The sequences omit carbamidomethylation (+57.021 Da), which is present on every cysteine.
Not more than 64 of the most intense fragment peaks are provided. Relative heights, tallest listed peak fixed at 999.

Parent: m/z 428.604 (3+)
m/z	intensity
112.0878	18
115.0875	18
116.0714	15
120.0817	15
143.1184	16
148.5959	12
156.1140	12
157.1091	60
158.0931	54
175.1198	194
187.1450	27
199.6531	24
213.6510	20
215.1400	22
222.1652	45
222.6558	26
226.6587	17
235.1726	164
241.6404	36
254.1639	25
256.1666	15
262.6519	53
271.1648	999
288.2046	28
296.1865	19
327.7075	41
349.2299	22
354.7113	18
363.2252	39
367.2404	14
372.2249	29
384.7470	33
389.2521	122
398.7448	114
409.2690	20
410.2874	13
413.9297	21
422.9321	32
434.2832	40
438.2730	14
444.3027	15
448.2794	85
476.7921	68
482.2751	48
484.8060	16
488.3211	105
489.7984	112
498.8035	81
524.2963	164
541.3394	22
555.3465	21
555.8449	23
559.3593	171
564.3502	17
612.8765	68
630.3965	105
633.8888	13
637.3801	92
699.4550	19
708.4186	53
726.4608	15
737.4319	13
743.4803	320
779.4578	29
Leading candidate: RRLDLAAVTLR [99%]
Modifications: none; Elemental formula: C55H102N20O15; Intensity explained: 80%; Protein's organism: Homo sapiens; Observed mass: 1282.790 Da
Explained peaks:
y1	175.1198
y2	288.2046
y3	389.2521
y4	488.3211
y5	559.3593
y6	630.3965
y7	743.4803
y10++	564.3502
b2++	157.1091
b3++	213.6510
b4++	271.1648
b5++	327.7075
b6++	363.2252
b7++	398.7448
b8++	448.2794
b9++	498.8035
b10++	555.3465
y1-NH3	158.0931
y3-NH3	372.2249
y7-NH3	726.4608
b2-NH3	296.1865
b2-NH3++	148.5959
b3-NH3	409.2690
b4-NH3	524.2963
b4-NH3++	262.6519
b5-NH3	637.3801
b6-NH3	708.4186
b6-NH3++	354.7113
b7-NH3	779.4578
b9-H2O++	489.7984
precursor-NH3+++	422.9321
int. TL-CO	187.1450
int. TL	215.1400
int. LAA	256.1666
immonium R-NH3	112.0878
b10++ 13C	555.8449

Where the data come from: Source species: Homo sapiens. Fragmentation technique: HCD.